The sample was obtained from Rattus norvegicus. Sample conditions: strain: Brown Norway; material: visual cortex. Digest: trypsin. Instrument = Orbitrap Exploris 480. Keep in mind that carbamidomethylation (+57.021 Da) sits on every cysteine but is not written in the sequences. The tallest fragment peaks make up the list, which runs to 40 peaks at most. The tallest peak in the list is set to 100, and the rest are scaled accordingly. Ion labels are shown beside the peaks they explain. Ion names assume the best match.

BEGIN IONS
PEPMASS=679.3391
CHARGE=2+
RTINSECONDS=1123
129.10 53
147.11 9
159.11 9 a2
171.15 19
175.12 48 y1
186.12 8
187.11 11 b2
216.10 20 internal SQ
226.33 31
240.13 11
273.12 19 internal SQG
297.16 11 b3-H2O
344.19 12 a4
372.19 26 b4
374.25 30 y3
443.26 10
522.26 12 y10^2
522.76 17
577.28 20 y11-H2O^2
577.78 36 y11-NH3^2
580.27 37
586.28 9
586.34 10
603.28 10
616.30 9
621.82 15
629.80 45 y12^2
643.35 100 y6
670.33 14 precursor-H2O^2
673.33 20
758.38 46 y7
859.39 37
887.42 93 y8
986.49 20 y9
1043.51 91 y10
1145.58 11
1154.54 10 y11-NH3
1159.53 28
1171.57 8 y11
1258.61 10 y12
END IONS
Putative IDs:
1) VSQGVEDGPDAKR [99%]
PTMs: none; Elemental formula: C55H92N18O22; Bonds covered: 9 of 12; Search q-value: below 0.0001; Measured neutral mass: 1356.664 Da; Order not fixed by the main ion series: G8-D10, A11-K12